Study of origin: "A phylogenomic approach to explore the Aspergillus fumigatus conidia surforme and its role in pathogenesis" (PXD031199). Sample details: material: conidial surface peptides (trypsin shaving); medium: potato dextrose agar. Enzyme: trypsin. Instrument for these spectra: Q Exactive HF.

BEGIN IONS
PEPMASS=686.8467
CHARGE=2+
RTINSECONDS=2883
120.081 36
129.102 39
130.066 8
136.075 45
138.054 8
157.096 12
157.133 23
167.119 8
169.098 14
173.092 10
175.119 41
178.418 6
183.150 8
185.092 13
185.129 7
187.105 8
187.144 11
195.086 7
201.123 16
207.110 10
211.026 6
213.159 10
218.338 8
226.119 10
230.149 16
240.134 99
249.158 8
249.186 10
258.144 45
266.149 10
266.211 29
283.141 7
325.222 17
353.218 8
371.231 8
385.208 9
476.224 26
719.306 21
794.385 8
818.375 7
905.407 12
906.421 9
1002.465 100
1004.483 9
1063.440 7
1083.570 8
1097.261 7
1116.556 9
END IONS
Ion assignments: internal-PS-CO at 157.096, internal-SV-H2O at 169.098, y1 at 175.119, internal-PS at 185.092, internal-SV at 187.105, a2 at 230.149, b2-H2O at 240.134, b2 at 258.144, b3-H2O at 353.218, b3 at 371.231, y3 at 476.224, y6 at 719.306, y7 at 818.375, y8 at 905.407, y9 at 1002.465
Potential peptides: {"KT[+27.9949]IPSVAGDWDR": "possible, 50%", "K[+27.9949]TIPSVAGDWDR": "unlikely, 20%", "[+27.9949]-KTIPSVAGDWDR": "unlikely, 20%"}
The peaks do not settle the modification site.
Measured neutral mass: 1371.679 Da